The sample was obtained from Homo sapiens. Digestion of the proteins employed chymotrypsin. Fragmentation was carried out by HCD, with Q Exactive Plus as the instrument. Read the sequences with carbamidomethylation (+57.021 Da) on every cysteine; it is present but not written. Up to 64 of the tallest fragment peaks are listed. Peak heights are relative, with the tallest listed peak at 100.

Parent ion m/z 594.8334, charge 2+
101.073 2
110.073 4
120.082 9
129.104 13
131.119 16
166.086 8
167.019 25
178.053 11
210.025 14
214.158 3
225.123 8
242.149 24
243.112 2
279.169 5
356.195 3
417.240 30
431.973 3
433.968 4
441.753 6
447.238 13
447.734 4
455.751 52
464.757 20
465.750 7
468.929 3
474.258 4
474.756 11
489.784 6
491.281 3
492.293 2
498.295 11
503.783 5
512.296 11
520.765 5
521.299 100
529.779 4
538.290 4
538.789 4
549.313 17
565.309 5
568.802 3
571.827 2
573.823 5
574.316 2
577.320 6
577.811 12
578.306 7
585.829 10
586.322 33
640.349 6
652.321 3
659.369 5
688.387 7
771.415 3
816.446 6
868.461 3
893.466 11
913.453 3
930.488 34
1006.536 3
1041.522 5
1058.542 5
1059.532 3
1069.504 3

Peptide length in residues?
Peptide length = 10 residues.

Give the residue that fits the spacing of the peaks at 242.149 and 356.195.
Difference 114.046, in line with asparagine (N) (residue mass 114.043).

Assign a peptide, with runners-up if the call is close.
1) LQNQRGGRIF, probability 0.99

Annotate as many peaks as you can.
455.751 [b8++], 930.488 [y8-NH3], 586.322 [p-NH3++], 417.240 [y7++], 242.149 [b2], 549.313 [y5], 447.238 [b8-NH3++], 512.296 [b9++], 893.466 [b8-NH3], 585.829 [p-H2O++], 120.082 [immonium F], 225.123 [b2-NH3], 166.086 [y1], 688.387 [y6-NH3], 465.750 [y8-NH3++], 640.349 [b5], 816.446 [y7-NH3], 279.169 [y2], 503.783 [b9-NH3++], 1058.542 [y9-NH3], 529.779 [y9-NH3++], 538.789 [y9++ M+1], 538.290 [y9++], 474.258 [y8++], 214.158 [a2], 356.195 [b3], 492.293 [y4]

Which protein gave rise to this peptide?
Ferritin heavy chain (FTH1, P02794), residues 73 to 82.